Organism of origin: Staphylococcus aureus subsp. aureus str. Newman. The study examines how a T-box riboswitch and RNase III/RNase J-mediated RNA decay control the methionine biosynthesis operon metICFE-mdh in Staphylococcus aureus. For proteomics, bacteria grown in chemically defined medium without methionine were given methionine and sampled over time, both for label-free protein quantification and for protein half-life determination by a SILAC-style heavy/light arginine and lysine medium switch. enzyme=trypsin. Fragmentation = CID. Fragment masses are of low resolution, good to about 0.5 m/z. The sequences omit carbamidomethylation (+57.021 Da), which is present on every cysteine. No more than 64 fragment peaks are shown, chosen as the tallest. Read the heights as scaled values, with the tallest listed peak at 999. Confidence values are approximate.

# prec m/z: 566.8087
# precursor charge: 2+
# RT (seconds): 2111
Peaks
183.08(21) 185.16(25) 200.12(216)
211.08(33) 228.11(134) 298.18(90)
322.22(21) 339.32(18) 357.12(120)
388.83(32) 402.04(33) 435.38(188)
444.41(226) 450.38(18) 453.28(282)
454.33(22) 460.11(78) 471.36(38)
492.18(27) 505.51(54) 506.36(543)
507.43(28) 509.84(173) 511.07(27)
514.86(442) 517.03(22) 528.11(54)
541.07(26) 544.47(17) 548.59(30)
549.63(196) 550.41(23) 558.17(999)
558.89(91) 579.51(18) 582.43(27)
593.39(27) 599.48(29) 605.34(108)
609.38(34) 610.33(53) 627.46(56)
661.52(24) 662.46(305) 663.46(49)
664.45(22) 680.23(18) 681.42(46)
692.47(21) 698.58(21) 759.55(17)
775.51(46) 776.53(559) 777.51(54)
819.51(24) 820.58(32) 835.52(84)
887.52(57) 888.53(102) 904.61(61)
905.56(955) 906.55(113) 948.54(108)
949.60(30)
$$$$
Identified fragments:
* 185.16 = y1 +R(+10)
* 298.18 = y2 +I
* 435.38 = y3 +H
* 506.36 = y4 +A
* 605.34 = y5 +V
* 662.46 = y6 +G
* 776.53 = y7 +N
* 388.83 = y7++
* 905.56 = y8 +E
* 509.84 = y9++ +I
* 228.11 = b2 +NI
* 357.12 = b3 +E
* 471.36 = b4 +N
* 627.46 = b6 +GV
* 698.58 = b7 +A
* 835.52 = b8 +H
* 948.54 = b9 +I
* 887.52 = y8-H2O
* 888.53 = y8-NH3
* 444.41 = y8-H2O++
* 211.08 = b2-NH3
* 609.38 = b6-H2O
* 610.33 = b6-NH3
* 681.42 = b7-NH3
* 200.12 = a2
* 453.28 = b4-H2O or y8++
* 558.17 = precursor-H2O++
* 507.43 = y4 isotope
* 663.46 = y6 isotope
* 777.51 = y7 isotope
* 906.55 = y8 isotope
* 949.60 = b9 isotope
Putative IDs:
- NIENGVAHIR(+10): 0.99
Molecular formula: C41[13C]6H79N13[15N]4O15 | Monoisotopic mass: 1131.6024 Da | Mass error: +0.4 ppm | Share of listed intensity explained: 79% | Backbone bonds with an ion: 9 of 9 | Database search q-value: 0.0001 | Source protein: Small ribosomal subunit protein uS11 (rpsK, A6QJ67) | Organism: Staphylococcus aureus | Neutral mass: 1131.603 Da